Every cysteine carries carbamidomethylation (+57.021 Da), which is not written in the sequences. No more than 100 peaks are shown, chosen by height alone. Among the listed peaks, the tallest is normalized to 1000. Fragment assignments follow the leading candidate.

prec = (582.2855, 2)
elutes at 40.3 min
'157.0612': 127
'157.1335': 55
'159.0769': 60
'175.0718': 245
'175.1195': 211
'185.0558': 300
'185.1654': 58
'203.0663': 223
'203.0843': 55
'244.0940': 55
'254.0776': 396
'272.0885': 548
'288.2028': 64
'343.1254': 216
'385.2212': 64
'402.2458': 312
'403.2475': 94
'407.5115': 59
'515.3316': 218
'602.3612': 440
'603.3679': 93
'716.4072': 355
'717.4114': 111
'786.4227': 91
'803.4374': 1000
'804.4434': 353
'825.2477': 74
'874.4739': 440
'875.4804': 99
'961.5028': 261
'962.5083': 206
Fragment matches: y7 803.4374 | b3-H2O 272.0885 | y5 602.3612 | y8 874.4739 | y6 716.4072 | y7 13C 804.4434 | y3 402.2458 | b2-H2O 185.0558 | y9 961.5028 | a2 175.0718 | b2 203.0663 | y4 515.3316 | b4-H2O 343.1254 | y1 175.1195 | y9 13C 962.5083 | y6 13C 717.4114 | y8 13C 875.4804 | y3 13C 403.2475 | y5 13C 603.3679 | y3-NH3 385.2212 | y2 288.2028 | int. SA 159.0769
Call: DSSASNSINLR
Posterior probability: 99%
Mods: none
Theoretical neutral mass: 1162.5578 Da
Bonds covered: 9 of 10
Order not shown by the fragments: D1-S2

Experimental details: Recorded for this sample: organism: Thalassiosira pseudonana; strain: CCMP1335; material: whole cells; treatment: cobalt added (no zinc); time: log phase; medium: EDTA-buffered trace metal seawater medium. The protease here was trypsin. The instrument was Q Exactive.